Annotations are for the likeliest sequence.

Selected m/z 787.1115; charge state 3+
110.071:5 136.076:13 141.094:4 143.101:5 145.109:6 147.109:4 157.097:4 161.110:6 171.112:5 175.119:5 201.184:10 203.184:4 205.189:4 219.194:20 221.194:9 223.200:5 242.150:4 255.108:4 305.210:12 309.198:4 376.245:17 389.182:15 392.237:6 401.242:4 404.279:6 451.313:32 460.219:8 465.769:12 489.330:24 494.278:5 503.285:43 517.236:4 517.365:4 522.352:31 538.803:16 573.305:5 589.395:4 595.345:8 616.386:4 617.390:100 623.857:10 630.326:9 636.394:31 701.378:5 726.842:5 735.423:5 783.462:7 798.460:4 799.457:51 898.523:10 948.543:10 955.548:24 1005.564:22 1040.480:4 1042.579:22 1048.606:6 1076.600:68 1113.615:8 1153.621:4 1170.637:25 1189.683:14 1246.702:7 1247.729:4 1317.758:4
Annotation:
| m/z | ion |
|---|---|
| 451.313 | y1 +K(itraq8) |
| 522.352 | y2 +A |
| 636.394 | y3 +N |
| 799.457 | y4 +Y |
| 898.523 | y5 +V |
| 955.548 | y6 +G |
| 1042.579 | y7 +S |
| 1113.615 | y8 +A |
| 1170.637 | y9 +G |
| 376.245 | b1 +(itraq8)-A |
| 489.330 | b2 +L |
| 617.390 | b3 +Q |
| 948.543 | b6 +PSF |
| 1005.564 | b7 +G |
| 1076.600 | b8 +A |
| 1189.683 | b9 +I |
| 1246.702 | b10 +G |
| 1153.621 | y9-NH3 |
| 783.462 | b5-H2O |
| 589.395 | a3 |
| 1048.606 | a8 |
| 157.097 | GV internal |
| 171.112 | IG internal |
| 242.150 | LQ internal |
| 389.182 | PSFG internal |
| 460.219 | QPSF internal |
| 136.076 | immonium Y |
| 305.210 | intact tag |
Peptide: (itraq8)-ALQPSFGAIGASGVYNAK(itraq8)
ID confidence: 0.99
Also possible: none close
Formula: C93[13C]14H171N27[15N]2O30
Monoisotopic mass: 2358.3157 Da
Intensity explained: 69%
Bond coverage: 15 of 17
Organism: Phaeodactylum tricornutum

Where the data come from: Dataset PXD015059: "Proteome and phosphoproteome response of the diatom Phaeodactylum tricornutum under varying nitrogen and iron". The sample was prepared from Phaeodactylum tricornutum. Sample details: material: cells. Proteolytic enzyme: trypsin. Which instrument? LTQ Orbitrap Velos.